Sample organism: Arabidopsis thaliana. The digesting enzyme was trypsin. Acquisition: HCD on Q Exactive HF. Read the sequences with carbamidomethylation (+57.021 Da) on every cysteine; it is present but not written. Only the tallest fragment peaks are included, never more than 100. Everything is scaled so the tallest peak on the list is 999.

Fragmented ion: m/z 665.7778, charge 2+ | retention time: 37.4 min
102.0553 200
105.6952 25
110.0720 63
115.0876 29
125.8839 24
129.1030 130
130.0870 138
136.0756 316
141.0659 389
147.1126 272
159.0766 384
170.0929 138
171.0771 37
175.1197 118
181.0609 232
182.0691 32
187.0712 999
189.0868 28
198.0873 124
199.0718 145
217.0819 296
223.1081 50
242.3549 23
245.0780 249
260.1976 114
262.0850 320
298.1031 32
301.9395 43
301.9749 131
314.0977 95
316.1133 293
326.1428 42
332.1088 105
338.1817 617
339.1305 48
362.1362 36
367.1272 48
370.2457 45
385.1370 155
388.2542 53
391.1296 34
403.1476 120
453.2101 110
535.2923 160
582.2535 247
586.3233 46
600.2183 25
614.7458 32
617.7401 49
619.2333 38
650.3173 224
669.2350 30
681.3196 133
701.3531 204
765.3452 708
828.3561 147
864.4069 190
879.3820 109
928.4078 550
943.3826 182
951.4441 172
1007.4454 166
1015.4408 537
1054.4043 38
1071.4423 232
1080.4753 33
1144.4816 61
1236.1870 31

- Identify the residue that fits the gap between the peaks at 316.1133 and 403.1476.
  Measured gap 87.0343 versus residue mass 87.0320: a match to serine (S).

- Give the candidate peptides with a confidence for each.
  ADESYDDM[Oxidation]QLK
How sure: very strong

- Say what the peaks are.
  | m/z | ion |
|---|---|
| 102.0553 | E immonium |
| 129.1030 | y1-H2O |
| 130.0870 | y1-NH3 |
| 136.0756 | Y immonium |
| 147.1126 | y1 |
| 159.0766 | a2 |
| 187.0712 | b2 |
| 189.0868 | ES-CO internal |
| 199.0718 | ES-H2O internal |
| 217.0819 | ES internal |
| 245.0780 | DE internal |
| 260.1976 | y2 |
| 298.1031 | b3-H2O |
| 314.0977 | DES-H2O internal |
| 316.1133 | b3 |
| 332.1088 | DES internal |
| 370.2457 | y3-H2O |
| 385.1370 | b4-H2O |
| 388.2542 | y3 |
| 391.1296 | DM[Oxidation]Q internal |
| 403.1476 | b4 |
| 535.2923 | y4 |
| 586.3233 | y5-CH4SO |
| 650.3173 | y5 |
| 765.3452 | y6 |
| 864.4069 | y7-CH4SO |
| 928.4078 | y7 |
| 951.4441 | y8-CH4SO |
| 1015.4408 | y8 |
| 1144.4816 | y9 |
Likely also present: NM[Oxidation]QDM[Oxidation]VEDYR, charge 2, m/z 666.76; its peaks: y1 175.1197, b2 262.0850, y2 338.1817, y3 453.2101, y4 582.2535, y5 681.3196, y6 828.3561, y7 943.3826, y8 1071.4423